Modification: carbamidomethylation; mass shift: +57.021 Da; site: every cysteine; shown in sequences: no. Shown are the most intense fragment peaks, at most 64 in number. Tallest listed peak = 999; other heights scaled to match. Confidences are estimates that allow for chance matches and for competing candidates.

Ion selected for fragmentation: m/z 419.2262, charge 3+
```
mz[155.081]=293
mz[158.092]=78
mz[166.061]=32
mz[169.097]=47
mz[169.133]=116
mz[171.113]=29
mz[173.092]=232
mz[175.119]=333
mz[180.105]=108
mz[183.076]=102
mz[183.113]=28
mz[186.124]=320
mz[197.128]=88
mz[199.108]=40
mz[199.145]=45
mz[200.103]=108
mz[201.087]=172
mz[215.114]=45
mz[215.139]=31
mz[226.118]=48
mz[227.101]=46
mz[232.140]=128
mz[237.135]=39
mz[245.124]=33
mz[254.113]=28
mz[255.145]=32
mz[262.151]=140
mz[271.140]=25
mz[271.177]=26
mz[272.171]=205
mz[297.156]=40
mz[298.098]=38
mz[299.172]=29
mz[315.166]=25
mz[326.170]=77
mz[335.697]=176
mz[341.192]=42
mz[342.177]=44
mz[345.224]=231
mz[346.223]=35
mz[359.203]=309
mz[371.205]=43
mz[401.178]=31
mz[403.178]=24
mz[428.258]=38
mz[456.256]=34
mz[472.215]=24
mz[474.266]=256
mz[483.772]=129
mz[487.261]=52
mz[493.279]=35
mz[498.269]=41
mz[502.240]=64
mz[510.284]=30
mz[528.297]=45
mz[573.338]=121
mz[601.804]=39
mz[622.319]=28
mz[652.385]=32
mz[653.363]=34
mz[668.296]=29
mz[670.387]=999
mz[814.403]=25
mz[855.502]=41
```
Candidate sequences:
1) EAAEGKPVEIGR (almost certain)
PTMs: none
Chemical formula: C53H90N16O19
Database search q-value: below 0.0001
Protein's organism: Ruegeria pomeroyi
Observed mass: 1254.657 Da
Order taken from the database: E1-A2, A3-E4, G5-K6
Ion assignments: y1+ 175.119, y2+ 232.140, y3+ 345.224, y4+ 474.266, y5+ 573.338, y6+ 670.387, y6++ 335.697, y8+ 855.502, y8++ 428.258, y10++ 528.297, b2+ 201.087, y1-NH3+ 158.092, y2-NH3+ 215.114, y4-H2O+ 456.256, y6-NH3+ 653.363, y9-H2O++ 483.772, b2-H2O+ 183.076, b3-H2O+ 254.113, a2+ 173.092, int PV-CO 169.133, int IG 171.113, int GK 186.124, int PV 197.128, int EGK-H2O 297.156, int EGK 315.166, int PVE 326.170

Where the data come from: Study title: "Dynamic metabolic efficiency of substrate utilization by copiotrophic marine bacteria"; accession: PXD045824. The study's record names Alteromonas macleodii and Ruegeria pomeroyi DSS-3. Sample conditions: strain: DSS-3; material: cells; medium: glucose + acetate. Peptides were produced with trypsin as the protease. The data come from Orbitrap Fusion.